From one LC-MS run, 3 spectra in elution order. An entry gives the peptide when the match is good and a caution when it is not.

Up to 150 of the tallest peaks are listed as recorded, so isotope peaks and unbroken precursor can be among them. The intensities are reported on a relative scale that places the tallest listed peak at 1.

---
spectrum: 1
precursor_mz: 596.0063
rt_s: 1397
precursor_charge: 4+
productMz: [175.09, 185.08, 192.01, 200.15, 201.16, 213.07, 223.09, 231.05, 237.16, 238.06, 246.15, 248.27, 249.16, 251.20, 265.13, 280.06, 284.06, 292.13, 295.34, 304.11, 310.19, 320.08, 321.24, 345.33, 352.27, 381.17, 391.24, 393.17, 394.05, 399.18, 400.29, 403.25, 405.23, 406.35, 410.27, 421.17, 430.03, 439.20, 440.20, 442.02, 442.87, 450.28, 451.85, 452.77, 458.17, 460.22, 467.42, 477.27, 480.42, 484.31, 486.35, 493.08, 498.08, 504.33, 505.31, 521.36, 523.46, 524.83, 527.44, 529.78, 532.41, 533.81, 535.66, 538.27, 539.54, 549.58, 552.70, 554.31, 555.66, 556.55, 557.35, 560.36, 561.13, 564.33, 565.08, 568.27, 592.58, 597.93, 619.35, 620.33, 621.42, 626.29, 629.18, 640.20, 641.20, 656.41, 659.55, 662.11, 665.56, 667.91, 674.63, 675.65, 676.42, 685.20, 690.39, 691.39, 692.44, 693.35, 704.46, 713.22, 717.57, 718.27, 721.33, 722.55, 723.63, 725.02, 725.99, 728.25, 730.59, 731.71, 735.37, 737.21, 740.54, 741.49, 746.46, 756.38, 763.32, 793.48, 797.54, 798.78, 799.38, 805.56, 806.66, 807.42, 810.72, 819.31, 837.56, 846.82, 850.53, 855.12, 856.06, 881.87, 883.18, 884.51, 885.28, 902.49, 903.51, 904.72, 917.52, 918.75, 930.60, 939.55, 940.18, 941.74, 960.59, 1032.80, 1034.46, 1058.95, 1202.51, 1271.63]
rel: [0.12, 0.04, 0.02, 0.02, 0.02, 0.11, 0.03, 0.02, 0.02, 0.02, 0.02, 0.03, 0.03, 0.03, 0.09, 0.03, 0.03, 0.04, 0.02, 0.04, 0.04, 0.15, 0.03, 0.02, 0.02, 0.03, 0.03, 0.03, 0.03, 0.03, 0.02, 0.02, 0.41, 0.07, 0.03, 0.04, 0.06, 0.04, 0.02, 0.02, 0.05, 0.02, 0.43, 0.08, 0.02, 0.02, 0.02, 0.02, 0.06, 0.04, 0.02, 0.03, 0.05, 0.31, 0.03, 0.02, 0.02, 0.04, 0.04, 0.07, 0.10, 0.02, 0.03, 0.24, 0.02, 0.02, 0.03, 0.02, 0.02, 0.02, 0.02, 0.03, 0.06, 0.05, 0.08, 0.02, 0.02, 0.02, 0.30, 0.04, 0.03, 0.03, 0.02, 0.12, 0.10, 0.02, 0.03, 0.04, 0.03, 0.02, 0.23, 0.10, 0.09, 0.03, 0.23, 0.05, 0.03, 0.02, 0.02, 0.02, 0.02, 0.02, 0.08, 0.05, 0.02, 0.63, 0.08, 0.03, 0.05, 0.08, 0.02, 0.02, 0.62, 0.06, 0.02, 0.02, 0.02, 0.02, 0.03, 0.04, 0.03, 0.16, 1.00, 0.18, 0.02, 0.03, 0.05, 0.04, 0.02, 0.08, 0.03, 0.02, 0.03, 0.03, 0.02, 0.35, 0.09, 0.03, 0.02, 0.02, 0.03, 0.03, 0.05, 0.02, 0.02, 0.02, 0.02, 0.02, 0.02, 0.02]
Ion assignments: none
Hits: unassigned

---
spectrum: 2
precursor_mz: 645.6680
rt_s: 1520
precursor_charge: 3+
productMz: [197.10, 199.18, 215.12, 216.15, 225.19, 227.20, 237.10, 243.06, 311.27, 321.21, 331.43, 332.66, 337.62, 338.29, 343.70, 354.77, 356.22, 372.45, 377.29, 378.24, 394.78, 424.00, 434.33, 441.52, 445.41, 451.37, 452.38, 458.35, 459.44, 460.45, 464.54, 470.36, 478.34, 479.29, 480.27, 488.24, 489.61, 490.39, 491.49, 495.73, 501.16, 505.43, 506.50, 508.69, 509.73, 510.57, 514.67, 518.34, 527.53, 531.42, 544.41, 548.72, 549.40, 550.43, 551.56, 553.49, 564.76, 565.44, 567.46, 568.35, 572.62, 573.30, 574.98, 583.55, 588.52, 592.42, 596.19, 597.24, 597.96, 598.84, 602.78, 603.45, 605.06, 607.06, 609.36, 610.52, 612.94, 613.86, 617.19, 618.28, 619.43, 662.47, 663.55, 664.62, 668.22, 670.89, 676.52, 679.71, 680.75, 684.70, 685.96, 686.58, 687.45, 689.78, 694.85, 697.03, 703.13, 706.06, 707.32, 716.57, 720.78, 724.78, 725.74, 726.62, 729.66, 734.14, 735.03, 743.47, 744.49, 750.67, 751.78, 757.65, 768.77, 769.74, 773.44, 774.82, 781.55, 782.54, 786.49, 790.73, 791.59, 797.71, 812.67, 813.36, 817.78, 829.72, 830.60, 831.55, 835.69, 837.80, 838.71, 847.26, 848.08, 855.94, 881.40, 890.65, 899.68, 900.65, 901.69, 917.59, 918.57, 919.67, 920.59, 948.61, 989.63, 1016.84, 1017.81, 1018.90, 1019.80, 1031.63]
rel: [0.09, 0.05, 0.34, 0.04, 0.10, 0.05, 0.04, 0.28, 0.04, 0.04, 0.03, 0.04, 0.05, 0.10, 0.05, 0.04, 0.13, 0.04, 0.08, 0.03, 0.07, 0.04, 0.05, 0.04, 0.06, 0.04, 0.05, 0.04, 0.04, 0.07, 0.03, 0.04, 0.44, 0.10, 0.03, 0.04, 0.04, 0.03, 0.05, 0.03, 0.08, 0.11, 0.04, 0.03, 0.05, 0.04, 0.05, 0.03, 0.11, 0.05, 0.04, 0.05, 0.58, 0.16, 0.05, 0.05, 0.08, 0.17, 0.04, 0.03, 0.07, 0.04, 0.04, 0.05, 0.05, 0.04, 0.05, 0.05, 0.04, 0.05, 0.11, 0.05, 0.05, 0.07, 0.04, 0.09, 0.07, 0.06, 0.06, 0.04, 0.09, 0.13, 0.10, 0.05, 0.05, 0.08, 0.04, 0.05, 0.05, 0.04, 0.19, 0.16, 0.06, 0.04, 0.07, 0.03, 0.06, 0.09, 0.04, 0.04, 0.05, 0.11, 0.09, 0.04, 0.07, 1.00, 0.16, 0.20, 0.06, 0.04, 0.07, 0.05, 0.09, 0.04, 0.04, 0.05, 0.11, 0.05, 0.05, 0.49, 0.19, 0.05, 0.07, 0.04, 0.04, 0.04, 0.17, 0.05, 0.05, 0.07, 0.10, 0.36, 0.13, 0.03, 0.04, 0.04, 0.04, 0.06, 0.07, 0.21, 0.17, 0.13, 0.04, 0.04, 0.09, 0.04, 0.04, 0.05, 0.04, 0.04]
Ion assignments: none
Hits: none found

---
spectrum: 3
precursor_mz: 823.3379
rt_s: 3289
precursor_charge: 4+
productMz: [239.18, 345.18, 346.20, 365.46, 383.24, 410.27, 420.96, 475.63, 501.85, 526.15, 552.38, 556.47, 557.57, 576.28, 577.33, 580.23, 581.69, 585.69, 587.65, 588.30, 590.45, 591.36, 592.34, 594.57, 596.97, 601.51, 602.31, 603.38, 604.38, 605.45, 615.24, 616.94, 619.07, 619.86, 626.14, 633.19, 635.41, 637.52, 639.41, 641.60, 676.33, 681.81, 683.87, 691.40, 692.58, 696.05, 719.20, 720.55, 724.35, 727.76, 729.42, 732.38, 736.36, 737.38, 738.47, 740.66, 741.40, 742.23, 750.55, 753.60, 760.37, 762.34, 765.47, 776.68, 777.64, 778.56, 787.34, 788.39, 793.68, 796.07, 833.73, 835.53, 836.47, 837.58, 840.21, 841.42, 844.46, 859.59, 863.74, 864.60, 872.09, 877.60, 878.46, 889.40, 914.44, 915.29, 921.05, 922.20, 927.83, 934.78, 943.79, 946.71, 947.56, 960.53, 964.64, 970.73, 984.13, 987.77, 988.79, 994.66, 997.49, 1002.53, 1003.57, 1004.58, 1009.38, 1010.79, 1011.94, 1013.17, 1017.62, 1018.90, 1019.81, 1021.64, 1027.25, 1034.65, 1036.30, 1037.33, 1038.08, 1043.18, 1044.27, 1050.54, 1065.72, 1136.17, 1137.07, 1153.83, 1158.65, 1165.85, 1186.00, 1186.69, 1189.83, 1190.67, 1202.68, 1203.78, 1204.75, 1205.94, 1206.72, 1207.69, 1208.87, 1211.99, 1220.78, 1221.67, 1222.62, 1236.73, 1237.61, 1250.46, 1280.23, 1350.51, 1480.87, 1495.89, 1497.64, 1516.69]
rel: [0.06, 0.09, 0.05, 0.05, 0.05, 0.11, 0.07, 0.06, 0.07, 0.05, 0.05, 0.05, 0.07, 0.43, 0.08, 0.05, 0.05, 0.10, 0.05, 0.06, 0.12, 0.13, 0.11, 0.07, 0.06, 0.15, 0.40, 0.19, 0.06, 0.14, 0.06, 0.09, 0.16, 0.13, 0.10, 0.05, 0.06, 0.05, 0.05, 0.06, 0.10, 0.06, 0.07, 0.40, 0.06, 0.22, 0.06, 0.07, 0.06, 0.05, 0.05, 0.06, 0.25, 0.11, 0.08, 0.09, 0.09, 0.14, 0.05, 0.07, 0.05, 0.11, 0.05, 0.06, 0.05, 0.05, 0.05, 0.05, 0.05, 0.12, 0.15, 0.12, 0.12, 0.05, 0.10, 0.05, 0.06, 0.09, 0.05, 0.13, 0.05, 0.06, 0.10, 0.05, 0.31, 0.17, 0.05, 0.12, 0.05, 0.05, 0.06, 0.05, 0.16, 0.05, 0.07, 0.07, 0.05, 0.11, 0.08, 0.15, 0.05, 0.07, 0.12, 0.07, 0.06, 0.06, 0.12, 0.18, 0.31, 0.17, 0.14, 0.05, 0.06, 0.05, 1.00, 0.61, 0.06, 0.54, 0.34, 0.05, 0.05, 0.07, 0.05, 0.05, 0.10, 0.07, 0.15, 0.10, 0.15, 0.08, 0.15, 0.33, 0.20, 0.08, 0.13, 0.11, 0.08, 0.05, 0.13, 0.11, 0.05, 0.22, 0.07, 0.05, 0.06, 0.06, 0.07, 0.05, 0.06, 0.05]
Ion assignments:
b2-18	239.18
y5	576.28
y5 iso1	577.33
b5	605.45
y10(2+)	619.07
y11(2+)	676.33
y17(3+)	696.05
y6	736.36
y6 iso1	737.38
y14(2+)	833.73
b7-18	844.46
y7	864.60
y15(2+)	921.05
y16(2+)	994.66
y17(2+)	1043.18
y9	1050.54
y18(2+)	1136.17
y10	1236.73
y10 iso1	1237.61
Hits:
  QQSTC[+57.0215]KETGWPFC[+71.0371]ADEDWGEKC[+57.0215]PSGC[+57.0215]R: 70%

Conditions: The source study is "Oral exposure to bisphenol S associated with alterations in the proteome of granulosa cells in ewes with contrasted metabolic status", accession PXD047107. Sample from Ovis aries. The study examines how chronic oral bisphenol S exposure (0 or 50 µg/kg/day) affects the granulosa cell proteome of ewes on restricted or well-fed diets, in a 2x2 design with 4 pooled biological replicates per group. The sample: strain: Ile-de-France; material: granulosa cells from preovulatory follicles; fraction: gel band 2. Proteins were cut into peptides with trypsin. The mass spectrometer used for acquisition was LTQ Orbitrap Velos. Expect fragment mass errors of up to 0.5 m/z.